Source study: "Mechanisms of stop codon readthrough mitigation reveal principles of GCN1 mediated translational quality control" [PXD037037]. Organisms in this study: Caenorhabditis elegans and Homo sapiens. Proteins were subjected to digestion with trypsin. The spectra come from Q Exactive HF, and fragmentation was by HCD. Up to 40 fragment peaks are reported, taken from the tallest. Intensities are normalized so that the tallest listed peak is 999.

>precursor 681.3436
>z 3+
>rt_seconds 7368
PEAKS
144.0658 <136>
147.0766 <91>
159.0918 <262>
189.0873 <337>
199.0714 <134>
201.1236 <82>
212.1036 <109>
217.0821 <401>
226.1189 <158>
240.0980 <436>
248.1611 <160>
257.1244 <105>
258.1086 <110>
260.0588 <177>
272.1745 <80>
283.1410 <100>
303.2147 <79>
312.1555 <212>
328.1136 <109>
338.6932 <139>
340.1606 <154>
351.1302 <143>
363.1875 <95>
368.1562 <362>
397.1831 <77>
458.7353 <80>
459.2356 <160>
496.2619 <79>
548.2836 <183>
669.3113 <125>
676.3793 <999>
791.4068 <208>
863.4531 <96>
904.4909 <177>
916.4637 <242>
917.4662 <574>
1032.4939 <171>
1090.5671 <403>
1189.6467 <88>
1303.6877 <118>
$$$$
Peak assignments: y2 (303.21); y5 (676.38); y5 2+ (338.69); y6 (791.41); y7 (904.49); y8 (1090.57); y9 (1189.65); y10 (1303.69); b2 (258.11); b2-H2O (240.10); b3-H2O (368.16); PQ internal (226.12); QQ internal (257.12); GPQ internal (283.14); PQN internal (340.16); GPQN internal (397.18); immonium W (159.09)
Match: EQQAGPQNVWIDPFERK (99%)
Mods: none | Elemental formula: C91H136N26O28 | Calculated mass: 2041.0017 Da | Bond coverage: 8 of 16 | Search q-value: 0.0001 | From protein: Small integral membrane protein 26 (CELE_T09A5.15, Q7YTK7) | Position in protein: 76-92